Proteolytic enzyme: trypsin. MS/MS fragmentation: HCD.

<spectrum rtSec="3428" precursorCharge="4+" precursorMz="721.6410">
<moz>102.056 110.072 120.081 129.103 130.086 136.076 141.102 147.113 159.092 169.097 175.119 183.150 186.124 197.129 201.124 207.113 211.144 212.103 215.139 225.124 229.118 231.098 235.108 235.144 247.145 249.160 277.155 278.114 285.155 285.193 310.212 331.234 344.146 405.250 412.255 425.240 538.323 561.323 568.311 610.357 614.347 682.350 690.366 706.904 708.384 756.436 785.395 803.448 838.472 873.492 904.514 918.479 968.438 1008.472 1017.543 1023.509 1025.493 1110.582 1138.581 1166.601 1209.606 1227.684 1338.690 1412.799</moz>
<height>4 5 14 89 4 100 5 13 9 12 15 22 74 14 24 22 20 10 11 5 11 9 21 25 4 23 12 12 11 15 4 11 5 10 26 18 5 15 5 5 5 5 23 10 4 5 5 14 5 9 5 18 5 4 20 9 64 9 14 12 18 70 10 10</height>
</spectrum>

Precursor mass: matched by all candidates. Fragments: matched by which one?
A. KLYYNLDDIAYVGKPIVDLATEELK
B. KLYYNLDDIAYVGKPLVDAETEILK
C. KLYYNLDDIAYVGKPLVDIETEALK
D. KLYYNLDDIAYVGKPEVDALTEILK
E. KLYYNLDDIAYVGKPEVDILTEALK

Option C, KLYYNLDDIAYVGKPLVDIETEALK.

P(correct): 0.99
Fragment ions: {"102.056": "E immonium", "129.103": "y(1)-H2O", "130.086": "y(1)-NH3", "136.076": "Y immonium", "147.113": "y(1)", "183.150": "internal-PL-CO", "186.124": "internal-GK", "201.124": "internal-LD-CO", "207.113": "internal-AY-CO", "211.144": "internal-PL", "229.118": "internal-LD", "231.098": "internal-ET", "235.108": "internal-AY", "249.160": "internal-LY-CO", "277.155": "internal-LY", "278.114": "internal-YN", "285.193": "internal-VGK", "310.212": "internal-PLV", "331.234": "y(3)", "344.146": "internal-LDD", "405.250": "b(3)", "425.240": "internal-PLVD", "538.323": "internal-PLVDI", "561.323": "y(5)", "568.311": "b(4)", "614.347": "y(11)^2", "682.350": "b(5)", "690.366": "y(6)", "706.904": "y(13)^2", "756.436": "y(14)^2", "803.448": "y(7)", "873.492": "y(16)^2", "918.479": "y(8)", "1008.472": "b(8)-NH3", "1017.543": "y(9)", "1025.493": "b(8)", "1110.582": "a(9)", "1138.581": "b(9)", "1209.606": "b(10)", "1227.684": "y(11)", "1412.799": "y(13)"}